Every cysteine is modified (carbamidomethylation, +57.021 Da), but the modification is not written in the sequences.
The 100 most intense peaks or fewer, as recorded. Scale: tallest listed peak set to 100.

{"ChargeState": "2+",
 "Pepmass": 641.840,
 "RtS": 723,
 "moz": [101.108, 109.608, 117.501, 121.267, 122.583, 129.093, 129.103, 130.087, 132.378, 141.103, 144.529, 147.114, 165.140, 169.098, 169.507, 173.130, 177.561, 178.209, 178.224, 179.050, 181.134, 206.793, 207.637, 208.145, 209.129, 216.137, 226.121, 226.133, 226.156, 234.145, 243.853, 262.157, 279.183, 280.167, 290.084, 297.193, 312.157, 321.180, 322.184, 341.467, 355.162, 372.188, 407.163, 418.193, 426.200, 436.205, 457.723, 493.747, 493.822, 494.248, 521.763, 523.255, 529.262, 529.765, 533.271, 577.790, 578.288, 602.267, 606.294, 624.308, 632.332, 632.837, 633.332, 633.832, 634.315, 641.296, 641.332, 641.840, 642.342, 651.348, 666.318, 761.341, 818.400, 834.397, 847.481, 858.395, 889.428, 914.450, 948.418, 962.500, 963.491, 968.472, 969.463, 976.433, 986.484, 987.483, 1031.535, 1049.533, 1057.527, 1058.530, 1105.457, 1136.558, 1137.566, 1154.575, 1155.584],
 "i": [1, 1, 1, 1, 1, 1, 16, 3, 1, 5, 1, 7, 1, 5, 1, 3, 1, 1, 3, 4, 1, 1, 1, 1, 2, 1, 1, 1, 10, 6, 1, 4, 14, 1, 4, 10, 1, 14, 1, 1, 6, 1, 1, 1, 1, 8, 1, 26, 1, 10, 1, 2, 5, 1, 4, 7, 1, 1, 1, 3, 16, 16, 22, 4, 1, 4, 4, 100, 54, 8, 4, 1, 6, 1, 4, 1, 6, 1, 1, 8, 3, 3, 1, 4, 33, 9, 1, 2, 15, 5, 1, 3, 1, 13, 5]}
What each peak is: 147.114 y1+, 234.145 y2+, 321.180 y3+, 436.205 y4+, 632.332 y6+, 818.400 y8+, 889.428 y9+, 986.484 y10+, 493.747 y10++, 1057.527 y11+, 529.262 y11++, 1154.575 y12+, 577.790 y12++, 226.156 b2+, 297.193 b3+, 651.348 b7+, 847.481 b9+, 962.500 b10+, 1049.533 b11+, 1136.558 b12+, 129.103 y1-H2O+, 130.087 y1-NH3+, 216.137 y2-H2O+, 418.193 y4-H2O+, 372.188 y7-H2O++, 968.472 y10-H2O+, 969.463 y10-NH3+, 208.145 b2-H2O+, 209.129 b2-NH3+, 279.183 b3-H2O+, 280.167 b3-NH3+, 634.315 b7-NH3+, 1031.535 b11-H2O+, 101.108 a1+, 633.332 p-NH3++, 641.840 p++, 141.103 internal-PA-CO, 169.098 internal-PA, 226.121 internal-PAG, 312.157 internal-PVN[Deamidated], 355.162 internal-PAGE, 523.255 internal-PAPAGE, 322.184 y3+ isotope, 494.248 y10++ isotope, 529.765 y11++ isotope, 578.288 y12++ isotope, 633.832 p-NH3++ isotope, 642.342 p++ isotope, 963.491 b10+ isotope, 987.483 y10+ isotope, 1058.530 y11+ isotope, 1137.566 b12+ isotope, 1155.584 y12+ isotope
First choice: KPAPAGEPVN[Deamidated]SSK
Confidence: very strong, 99%
PTMs: deamidation on N10
Molecular formula: C55H91N15O20
Explained intensity: 86%
Observed mass: 1281.665 Da
Order not shown by the fragments: G6-E7, P8-V9

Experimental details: Recorded for this sample: run type: standard; material: synthetic tryptic peptide pool. Spectra from Orbitrap Fusion ETD, fragmentation method HCD. Source: synthetic peptides.